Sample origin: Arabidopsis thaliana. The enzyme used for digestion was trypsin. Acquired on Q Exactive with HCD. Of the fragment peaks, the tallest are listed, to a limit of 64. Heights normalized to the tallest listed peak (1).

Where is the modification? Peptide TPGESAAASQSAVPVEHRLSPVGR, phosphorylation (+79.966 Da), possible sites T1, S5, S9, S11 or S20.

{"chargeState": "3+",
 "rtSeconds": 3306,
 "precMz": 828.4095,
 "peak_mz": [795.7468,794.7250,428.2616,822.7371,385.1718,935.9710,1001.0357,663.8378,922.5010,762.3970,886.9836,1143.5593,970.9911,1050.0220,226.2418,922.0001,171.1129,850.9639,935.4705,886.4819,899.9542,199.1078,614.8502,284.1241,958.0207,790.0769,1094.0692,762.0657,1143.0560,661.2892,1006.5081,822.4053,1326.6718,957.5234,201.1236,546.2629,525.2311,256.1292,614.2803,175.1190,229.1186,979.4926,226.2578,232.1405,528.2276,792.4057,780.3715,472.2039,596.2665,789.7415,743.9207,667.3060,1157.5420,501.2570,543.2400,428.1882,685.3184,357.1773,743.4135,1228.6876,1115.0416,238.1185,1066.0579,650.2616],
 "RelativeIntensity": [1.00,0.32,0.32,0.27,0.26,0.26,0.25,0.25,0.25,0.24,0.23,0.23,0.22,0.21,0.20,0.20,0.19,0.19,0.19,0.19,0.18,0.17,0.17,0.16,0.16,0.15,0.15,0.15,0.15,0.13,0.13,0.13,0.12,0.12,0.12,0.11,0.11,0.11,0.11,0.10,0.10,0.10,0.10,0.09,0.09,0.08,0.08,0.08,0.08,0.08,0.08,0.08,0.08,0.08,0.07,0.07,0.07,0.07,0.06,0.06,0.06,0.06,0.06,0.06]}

S20 accounts for y(11)++ at 663.8378, b(13) at 1157.5420 and y(11) at 1326.6718, which S11 cannot do. It is S20, and not S9, that fits y(11)++ at 663.8378, y(14)++ at 792.4057 and y(11) at 1326.6718. Fits S20, not S5: y(11)++ at 663.8378, y(17)++ at 935.4705 and y(18)++ at 970.9911. Assigned site S20: TPGESAAASQSAVPVEHRLS(ph)PVGR.

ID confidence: 99%
Peak annotations: p-H3PO4+++ at 795.7468 | y(23)+++ at 794.7250 | y(4) at 428.2616 | p-NH3+++ at 822.7371 | b(4) at 385.1718 | b(19)-H2O++ at 935.9710 | y(20)-H3PO4++ at 1001.0357 | y(11)++ at 663.8378 | y(18)-H3PO4++ isotope at 922.5010 | y(17)-H3PO4++ isotope at 886.9836 | y(22)++ isotope at 1143.5593 | y(18)++ at 970.9911 | y(20)++ at 1050.0220 | y(18)-H3PO4++ at 922.0001 | a(2) at 171.1129 | y(16)-H3PO4++ at 850.9639 | y(17)++ at 935.4705 | y(17)-H3PO4++ at 886.4819 | y(16)++ at 899.9542 | b(2) at 199.1078 | y(11)-H3PO4++ at 614.8502 | internal PGE at 284.1241 | y(19)-H3PO4++ isotope at 958.0207 | y(22)-H3PO4++ at 1094.0692 | y(22)++ at 1143.0560 | y(19)++ at 1006.5081 | p-H2O+++ at 822.4053 | y(11) at 1326.6718 | y(19)-H3PO4++ at 957.5234 | internal VE-CO at 201.1236 | b(6)-H2O at 525.2311 | b(3) at 256.1292 | b(7) at 614.2803 | y(1) at 175.1190 | internal VE at 229.1186 | b(20)-H3PO4++ at 979.4926 | y(2) at 232.1405 | y(14)++ at 792.4057 | b(5) at 472.2039 | b(7)-H2O at 596.2665 | y(14)-H3PO4++ isotope at 743.9207 | b(8)-H2O at 667.3060 | b(13) at 1157.5420 | y(8)++ at 501.2570 | b(6) at 543.2400 | b(8) at 685.3184 | a(4) at 357.1773 | y(14)-H3PO4++ at 743.4135 | y(11)-H3PO4 at 1228.6876 | b(3)-H2O at 238.1185